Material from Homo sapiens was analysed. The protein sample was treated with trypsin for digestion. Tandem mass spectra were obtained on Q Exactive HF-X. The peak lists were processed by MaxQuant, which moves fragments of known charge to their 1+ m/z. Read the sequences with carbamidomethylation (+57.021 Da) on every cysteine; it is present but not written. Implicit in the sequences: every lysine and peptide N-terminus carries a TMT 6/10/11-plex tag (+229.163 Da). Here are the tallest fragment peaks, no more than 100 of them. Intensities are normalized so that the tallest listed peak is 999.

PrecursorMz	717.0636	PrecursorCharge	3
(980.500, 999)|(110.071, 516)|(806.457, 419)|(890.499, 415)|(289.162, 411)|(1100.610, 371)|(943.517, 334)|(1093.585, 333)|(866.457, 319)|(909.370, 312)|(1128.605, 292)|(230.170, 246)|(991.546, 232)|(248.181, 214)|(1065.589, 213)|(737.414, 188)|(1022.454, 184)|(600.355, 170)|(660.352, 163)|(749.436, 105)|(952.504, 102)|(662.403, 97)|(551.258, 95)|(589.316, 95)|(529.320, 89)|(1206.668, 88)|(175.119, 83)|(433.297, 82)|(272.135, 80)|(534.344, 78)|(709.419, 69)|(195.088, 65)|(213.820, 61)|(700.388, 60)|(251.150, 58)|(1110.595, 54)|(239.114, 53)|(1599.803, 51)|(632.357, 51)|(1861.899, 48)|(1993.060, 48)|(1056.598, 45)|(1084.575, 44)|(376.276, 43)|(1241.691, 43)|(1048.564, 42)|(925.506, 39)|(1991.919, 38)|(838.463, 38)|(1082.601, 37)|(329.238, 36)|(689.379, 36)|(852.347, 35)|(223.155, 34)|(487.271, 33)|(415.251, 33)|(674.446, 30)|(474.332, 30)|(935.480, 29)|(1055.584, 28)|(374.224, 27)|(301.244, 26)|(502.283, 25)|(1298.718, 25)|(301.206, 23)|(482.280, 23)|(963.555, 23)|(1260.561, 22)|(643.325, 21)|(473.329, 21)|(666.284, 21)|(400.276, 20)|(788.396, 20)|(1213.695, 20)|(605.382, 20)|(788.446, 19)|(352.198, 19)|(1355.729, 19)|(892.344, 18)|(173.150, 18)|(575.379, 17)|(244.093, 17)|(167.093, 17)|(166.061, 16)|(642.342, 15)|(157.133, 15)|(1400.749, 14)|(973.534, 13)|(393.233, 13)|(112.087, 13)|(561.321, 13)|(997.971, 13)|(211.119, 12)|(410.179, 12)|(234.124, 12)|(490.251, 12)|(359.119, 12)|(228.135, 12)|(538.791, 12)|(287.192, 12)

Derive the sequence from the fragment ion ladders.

Since the precursor at m/z 717.0636 has charge 3+, its neutral mass is 2148.169 Da.

y fragments, read from the C-terminus, starting with one water and one proton (19.018):
y1 376.276: +357.258 = K(+229.16)
y2 433.297: +57.021 = G
y3 534.344: +101.047 = T
y4 605.382: +71.038 = A
y5 662.403: +57.021 = G
y6 749.436: +87.033 = S
y7 806.457: +57.021 = G
y8 943.517: +137.060 = H
y9 1056.598: +113.081 = L/I
Remainder from the last y ion to MH+: 1092.58 = unidentified residues

b series, reading in from the N-terminus, initial value a proton (1.007):
b1 329.238: +328.231 = V with the terminal +229.16
b2 400.276: +71.038 = A
b3 529.320: +129.044 = E
b4 600.355: +71.035 = A
b5 737.414: +137.059 = H
b6 866.457: +129.043 = E
b7 980.500: +114.043 = N
b8 1093.585: +113.085 = L/I
b9 1206.668: +113.083 = L/I
b11 1400.749: +194.081 = tentatively G + H, order unknown

The peptide in the match is VAEAHENIIHGSGATGK, at 2148.169 Da by calculation. Telling L from I takes more than these masses.

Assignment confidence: confident, 99%
Peak assignments: 980.500 b7, 110.071 imm(H), 806.457 y7, 943.517 y8, 1093.585 b8, 866.457 b6, 230.170 tag ion, 1065.589 a8, 737.414 b5, 600.355 b4, 749.436 y6, 952.504 a7, 662.403 y5, 529.320 b3, 1206.668 b9, 433.297 y2, 534.344 y3, 709.419 a5, 195.088 int HG, 251.150 int IH, 1056.598 y9, 376.276 y1, 925.506 y8-18, 838.463 a6, 329.238 b1, 223.155 int IH-28, 301.244 a1, 400.276 b2, 605.382 y4, 788.446 y7-18, 244.093 int EN, 167.093 int HG-28, 1400.749 b11, 228.135 int NI